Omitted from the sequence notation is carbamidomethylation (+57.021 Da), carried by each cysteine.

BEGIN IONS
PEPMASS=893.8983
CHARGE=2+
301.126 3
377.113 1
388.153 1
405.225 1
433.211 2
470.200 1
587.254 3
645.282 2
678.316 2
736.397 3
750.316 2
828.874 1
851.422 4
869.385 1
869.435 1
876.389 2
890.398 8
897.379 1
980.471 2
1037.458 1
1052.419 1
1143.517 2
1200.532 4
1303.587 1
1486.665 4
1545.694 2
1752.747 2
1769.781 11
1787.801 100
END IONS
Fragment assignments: y3 = 405.23; y6 = 678.32; y8 = 890.40; y9 = 1037.46; y10 = 1200.53; y13 = 1486.67; b2 = 301.13; b3 = 388.15; b5 = 587.25; b6 = 750.32; b7 = 897.38; a7 = 869.39
Plausible peptides:
#1 HYSQAYFPDASDMVR 90%
PTMs: none | Molecular formula: C79H111N21O25S | Monoisotopic mass: 1785.7781 Da | Matched intensity: 20% | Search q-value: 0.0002 | Source protein: FAD-dependent oxidoreductase domain-containing protein 2 (Foxred2, Q3USW5) | Residues: 104-118 | Neutral mass: 1785.782 Da | Order not shown by the fragments: H1-Y2, Q4-A5, P8-D9, A10-D12, M13-R15

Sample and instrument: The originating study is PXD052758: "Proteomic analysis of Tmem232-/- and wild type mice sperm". Derived from Mus musculus. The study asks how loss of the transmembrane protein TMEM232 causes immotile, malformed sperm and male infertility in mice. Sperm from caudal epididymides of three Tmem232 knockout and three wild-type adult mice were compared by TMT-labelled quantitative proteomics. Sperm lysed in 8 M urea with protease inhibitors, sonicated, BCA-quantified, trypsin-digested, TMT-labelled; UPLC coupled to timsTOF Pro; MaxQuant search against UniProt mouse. Sample conditions: material: sperm from caudal epididymis; time: 8 weeks old; multiplexed genotypes: Tmem232 knockout and wild type. Protease for the digest: trypsin. Source instrument: timsTOF Pro. Note that fragments of known charge are reported as if singly charged.